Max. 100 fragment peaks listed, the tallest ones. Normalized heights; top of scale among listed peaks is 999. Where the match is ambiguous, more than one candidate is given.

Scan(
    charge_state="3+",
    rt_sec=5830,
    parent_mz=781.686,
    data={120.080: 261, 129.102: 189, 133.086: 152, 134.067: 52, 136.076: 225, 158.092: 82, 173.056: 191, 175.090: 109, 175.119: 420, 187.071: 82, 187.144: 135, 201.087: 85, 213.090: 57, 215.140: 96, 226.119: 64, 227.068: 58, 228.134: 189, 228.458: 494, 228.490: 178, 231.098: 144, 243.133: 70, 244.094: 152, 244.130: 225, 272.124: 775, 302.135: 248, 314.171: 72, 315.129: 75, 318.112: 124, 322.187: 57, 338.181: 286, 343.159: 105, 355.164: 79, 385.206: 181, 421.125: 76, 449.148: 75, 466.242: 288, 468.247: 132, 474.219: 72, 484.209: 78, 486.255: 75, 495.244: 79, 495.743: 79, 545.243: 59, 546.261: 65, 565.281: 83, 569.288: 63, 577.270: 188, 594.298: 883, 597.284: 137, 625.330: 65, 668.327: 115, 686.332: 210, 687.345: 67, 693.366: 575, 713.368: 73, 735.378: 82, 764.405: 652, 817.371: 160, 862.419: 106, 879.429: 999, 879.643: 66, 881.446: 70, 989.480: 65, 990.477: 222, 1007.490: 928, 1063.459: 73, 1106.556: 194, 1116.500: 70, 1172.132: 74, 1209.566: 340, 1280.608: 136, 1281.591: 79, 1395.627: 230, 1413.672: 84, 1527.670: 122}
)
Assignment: DGVLTEAMMDACVQDAVQQYR
Estimated confidence: firm
PTMs: none
Calculated mass: 2342.0341 Da
Share of listed intensity explained: 74%
Backbone bonds with an ion: 18 of 20
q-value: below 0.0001
Measured neutral mass: 2342.036 Da
Order not fixed by the main ion series: D1-G2, E6-A7
Peak labels:
imm Y	136.08
y1-NH3+	158.09
b2+	173.06
y1+	175.12
DA internal	187.07
LT-CO internal	187.14
EA internal	201.09
LT internal	215.14
VQ internal	228.13
TE internal	231.10
QD internal	244.09
a3+	244.13
b3+	272.12
TEA internal	302.14
QDA internal	315.13
MDA internal	318.11
y2+	338.18
VQD internal	343.16
b4+	385.21
AMMD internal	449.15
y3+	466.24
b5-H2O+	468.25
b5+	486.26
y8-H2O++	495.24
y8-H2O++ 13C	495.74
y4-NH3+	577.27
y4+	594.30
b6-H2O+	597.28
b7-H2O+	668.33
b7+	686.33
y5+	693.37
y6+	764.41
b8+	817.37
y7+	879.43
y8-H2O+	989.48
y8+	1007.49
y9+	1106.56
y10+	1209.57
y11+	1280.61
y12+	1395.63

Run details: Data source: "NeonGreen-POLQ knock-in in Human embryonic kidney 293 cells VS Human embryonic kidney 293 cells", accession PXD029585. The specimen is from Homo sapiens. Sample details: strain: HEK-293T; material: nuclear extract; extract: mNeonGreen-Trap immunoprecipitation. Proteolytic enzyme: trypsin. Recorded with HCD fragmentation (instrument: Orbitrap Exploris 480).